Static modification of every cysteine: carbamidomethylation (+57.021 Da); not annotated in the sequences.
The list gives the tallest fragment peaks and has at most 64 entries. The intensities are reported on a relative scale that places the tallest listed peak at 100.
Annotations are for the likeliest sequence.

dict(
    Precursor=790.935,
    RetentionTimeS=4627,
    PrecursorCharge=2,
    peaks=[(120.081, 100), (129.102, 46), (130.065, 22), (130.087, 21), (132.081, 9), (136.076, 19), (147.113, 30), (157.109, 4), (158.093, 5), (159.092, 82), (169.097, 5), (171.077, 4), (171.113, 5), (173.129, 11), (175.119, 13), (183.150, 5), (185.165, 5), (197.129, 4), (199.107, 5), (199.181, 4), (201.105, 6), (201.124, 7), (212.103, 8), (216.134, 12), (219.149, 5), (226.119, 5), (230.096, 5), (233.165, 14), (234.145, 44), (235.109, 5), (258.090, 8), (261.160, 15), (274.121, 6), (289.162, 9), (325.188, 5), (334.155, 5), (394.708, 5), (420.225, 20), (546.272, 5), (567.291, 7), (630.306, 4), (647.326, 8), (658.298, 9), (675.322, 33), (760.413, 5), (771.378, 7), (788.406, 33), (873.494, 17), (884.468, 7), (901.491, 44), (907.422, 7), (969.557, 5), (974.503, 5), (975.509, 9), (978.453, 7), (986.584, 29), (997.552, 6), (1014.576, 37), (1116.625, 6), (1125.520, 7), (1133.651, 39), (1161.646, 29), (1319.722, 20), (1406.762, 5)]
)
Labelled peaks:
147.113	y1
234.145	y2
420.225	y3
567.291	y4
675.322	b5
788.406	b6
394.708	b6^2
901.491	b7
1014.576	b8
1161.646	b9
129.102	y1-H2O
130.087	y1-NH3
216.134	y2-H2O
658.298	b5-NH3
771.378	b6-NH3
884.468	b7-NH3
997.552	b8-NH3
647.326	a5
760.413	a6
873.494	a7
986.584	a8
1133.651	a9
233.165	internal LF-CO
261.160	internal LF
274.121	internal WS
334.155	internal FW
120.081	immonium F
159.092	immonium W
Call: RQFNEILLFWSK, probability 99%
Mods: none
Molecular formula: C76H113N19O18
Calculated mass: 1579.8511 Da
Intensity explained: 73%
Backbone bonds with an ion: 7 of 11
Observed mass: 1579.855 Da
Residues whose order the peaks leave open: R1-E5

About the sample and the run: Proteolysis was carried out with trypsin. Note that the data were acquired on Q Exactive with HCD fragmentation.